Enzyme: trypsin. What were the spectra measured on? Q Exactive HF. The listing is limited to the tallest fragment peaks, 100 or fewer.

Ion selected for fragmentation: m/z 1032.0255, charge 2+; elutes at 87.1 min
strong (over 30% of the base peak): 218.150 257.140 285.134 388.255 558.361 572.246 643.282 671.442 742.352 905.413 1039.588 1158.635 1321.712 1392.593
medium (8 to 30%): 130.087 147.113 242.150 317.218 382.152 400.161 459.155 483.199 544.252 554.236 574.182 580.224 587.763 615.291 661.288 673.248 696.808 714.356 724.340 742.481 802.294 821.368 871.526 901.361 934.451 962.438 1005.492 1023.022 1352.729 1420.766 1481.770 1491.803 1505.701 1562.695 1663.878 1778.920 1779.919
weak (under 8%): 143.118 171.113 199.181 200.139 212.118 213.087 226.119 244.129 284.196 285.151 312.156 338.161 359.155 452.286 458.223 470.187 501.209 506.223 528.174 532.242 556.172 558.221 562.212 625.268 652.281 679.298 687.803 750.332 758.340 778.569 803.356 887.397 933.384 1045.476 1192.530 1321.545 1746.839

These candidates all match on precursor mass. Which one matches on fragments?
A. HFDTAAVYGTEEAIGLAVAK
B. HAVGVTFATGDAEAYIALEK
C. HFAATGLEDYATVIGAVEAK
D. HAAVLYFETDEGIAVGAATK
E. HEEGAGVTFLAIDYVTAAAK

Option A.

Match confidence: confident, 99%
Peak identities: 285.134 b2; 742.352 b7; 643.282 b6; 257.140 a2; 558.361 y6; 905.413 b8; 218.150 y2; 572.246 b5; 1392.593 b13; 1158.635 y12; 388.255 y4; 671.442 y7; 382.152 b3-H2O; 317.218 y3; 400.161 b3; 1420.766 y14; 242.150 internal AAV; 587.763 b11-H2O^2; 1779.919 y18 13C; 147.113 y1; 554.236 b5-H2O; 714.356 a7; 742.481 y8; 1491.803 y15; 661.288 b12^2; 483.199 b4-H2O; 871.526 y9; 1778.920 y18; 615.291 a6; 696.808 b13^2; 1023.022 precursor-H2O^2; 130.087 y1-NH3; 724.340 b7-H2O; 1505.701 b14; 544.252 a5; 962.438 b9; 1663.878 y17; 652.281 b12-H2O^2; 143.118 internal AV-CO; 226.119 internal TAA-H2O; 887.397 b8-H2O; 687.803 b13-H2O^2; 625.268 b6-H2O; 284.196 internal IGL; 1192.530 b11; 532.242 b10^2; 1746.839 b17; 244.129 internal TAA; 200.139 y2-H2O; 1045.476 b10-H2O; 171.113 internal AV; 501.209 b4; 359.155 internal DTAA